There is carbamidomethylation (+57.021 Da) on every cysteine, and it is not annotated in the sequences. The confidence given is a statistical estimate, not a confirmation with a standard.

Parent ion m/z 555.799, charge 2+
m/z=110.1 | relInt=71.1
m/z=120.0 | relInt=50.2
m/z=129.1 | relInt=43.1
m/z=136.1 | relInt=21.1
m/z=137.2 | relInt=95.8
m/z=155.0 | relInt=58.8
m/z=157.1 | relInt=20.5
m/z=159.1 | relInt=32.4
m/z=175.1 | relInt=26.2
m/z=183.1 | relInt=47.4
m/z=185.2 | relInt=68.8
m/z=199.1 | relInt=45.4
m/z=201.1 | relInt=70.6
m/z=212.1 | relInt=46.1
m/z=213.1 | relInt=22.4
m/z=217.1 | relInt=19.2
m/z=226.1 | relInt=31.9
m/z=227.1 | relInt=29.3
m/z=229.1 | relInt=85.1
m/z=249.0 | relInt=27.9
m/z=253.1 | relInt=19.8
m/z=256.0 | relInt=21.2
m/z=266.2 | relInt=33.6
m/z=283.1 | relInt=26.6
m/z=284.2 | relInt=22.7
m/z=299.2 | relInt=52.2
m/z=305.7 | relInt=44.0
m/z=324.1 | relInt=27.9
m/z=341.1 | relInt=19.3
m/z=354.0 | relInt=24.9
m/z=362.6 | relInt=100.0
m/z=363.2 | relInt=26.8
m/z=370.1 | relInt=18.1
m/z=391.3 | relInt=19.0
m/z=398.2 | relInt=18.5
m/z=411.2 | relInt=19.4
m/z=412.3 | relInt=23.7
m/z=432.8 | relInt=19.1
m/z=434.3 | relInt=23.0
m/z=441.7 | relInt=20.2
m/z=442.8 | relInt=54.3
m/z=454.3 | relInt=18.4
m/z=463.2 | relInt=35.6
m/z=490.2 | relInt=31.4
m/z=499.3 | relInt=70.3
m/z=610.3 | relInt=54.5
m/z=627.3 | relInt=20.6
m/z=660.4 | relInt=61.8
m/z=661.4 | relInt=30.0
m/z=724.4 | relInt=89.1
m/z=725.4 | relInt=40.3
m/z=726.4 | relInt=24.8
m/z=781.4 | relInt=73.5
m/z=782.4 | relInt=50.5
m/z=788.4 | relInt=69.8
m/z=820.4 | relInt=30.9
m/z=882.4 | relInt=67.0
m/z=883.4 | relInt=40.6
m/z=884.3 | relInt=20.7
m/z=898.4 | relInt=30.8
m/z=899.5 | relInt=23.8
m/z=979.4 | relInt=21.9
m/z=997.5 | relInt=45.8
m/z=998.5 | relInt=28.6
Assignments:
y(1) +K[Label:13C(6)15N(2)]: 155.0
y(2) +G: 212.1
y(3) +S: 299.2
y(4) +L: 412.3
y(5) +S: 499.3
y(6) +Q: 627.3
y(7) +P: 724.4
y(7)(2+): 362.6
y(8) +G: 781.4
y(8)(2+): 391.3
y(9) +T: 882.4
y(9)(2+): 441.7
y(10) +D: 997.5
b(2) +LD: 229.1
b(9): 899.5
y(1)-H2O: 137.2
y(10)-H2O: 979.4
b(4)-NH3: 370.1
a(2): 201.1
y(7) iso1: 725.4
y(9) iso1: 883.4
y(10) iso1: 998.5
ID: LDTGPQSLSGK[Label:13C(6)15N(2)]
Chance of being right: 0.99
PTMs: a heavy SILAC label on K11
Monoisotopic mass: 1109.5808 Da
Backbone bonds with an ion: 10 of 10
Organism: Homo sapiens
Precursor neutral mass: 1109.583 Da

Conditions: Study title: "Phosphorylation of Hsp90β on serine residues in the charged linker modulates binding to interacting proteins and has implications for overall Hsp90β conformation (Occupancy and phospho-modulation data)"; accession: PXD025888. Sample origin: Homo sapiens. Acquired on Orbitrap Fusion. Fragment m/z values are accurate only to about 0.5.